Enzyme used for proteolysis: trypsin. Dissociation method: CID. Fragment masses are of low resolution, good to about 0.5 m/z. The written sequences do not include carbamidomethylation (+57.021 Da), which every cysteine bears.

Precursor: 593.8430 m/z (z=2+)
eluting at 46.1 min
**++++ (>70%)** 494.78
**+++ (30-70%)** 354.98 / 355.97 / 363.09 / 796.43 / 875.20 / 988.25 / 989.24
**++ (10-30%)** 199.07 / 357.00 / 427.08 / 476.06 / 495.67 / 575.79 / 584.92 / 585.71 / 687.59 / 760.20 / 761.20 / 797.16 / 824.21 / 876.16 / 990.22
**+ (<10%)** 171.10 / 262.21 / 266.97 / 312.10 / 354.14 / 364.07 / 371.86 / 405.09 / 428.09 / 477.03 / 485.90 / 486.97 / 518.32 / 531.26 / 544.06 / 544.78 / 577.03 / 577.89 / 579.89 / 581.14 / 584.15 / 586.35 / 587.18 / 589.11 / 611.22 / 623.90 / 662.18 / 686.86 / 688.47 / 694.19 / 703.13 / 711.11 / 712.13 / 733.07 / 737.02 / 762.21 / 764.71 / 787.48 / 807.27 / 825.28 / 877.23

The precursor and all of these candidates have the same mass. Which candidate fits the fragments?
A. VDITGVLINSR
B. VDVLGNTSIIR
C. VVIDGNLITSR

Which one? C, VVIDGNLITSR. Number of matched b and y ions: 5 for A, 6 for B and 15 for C.

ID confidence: very strong
Labelled peaks: 171.10 is a2, 199.07 is b2, 312.10 is b3, 363.09 is y3, 364.07 is y3 isotope, 427.08 is b4, 428.09 is b4 isotope, 476.06 is y4, 477.03 is y4 isotope, 494.78 is y9^2+, 544.06 is y10^2+, 581.14 is b6-NH3, 584.92 is parent-H2O^2+, 589.11 is y5, 694.19 is b7-NH3, 703.13 is y6, 711.11 is b7, 712.13 is b7 isotope, 760.20 is y7, 807.27 is b8-NH3, 824.21 is b8, 875.20 is y8, 876.16 is y8 isotope, 988.25 is y9, 989.24 is y9 isotope